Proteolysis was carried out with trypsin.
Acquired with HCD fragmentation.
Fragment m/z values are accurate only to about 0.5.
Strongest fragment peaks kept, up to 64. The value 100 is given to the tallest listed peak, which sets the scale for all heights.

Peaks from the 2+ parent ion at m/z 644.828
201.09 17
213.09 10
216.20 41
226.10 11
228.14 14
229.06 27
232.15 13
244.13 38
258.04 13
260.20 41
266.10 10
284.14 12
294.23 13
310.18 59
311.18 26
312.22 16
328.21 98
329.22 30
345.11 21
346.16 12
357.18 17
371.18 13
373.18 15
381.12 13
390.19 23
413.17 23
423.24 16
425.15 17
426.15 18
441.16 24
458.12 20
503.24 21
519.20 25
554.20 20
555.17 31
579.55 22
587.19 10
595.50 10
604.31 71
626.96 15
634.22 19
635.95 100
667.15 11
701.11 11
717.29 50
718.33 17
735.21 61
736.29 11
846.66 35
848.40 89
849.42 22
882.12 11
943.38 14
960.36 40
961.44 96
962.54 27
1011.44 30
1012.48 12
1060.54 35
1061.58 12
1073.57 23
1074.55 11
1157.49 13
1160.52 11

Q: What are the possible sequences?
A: {"MPVILTDENEK": 0.99}

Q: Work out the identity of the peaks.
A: 201.09: a2 | 229.06: b2 | 310.18: b3-H2O | 328.21: b3 | 373.18: y3-NH3 | 390.19: y3 | 413.17: a4 | 423.24: b4-H2O | 441.16: b4 | 519.20: y4 | 554.20: b5 | 579.55: y10²⁺ | 634.22: y5 | 635.95: parent-H2O²⁺ | 735.21: y6 | 736.29: y6 iso1 | 848.40: y7 | 849.42: y7 iso1 | 961.44: y8 | 962.54: y8 iso1 | 1060.54: y9 | 1061.58: y9 iso1 | 1157.49: y10

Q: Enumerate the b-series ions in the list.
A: b2, b3, b4 and b5.

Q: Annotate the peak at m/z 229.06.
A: The peak at m/z 229.06 comes from b2, that is, the first 2 residues (MP), charge 1+.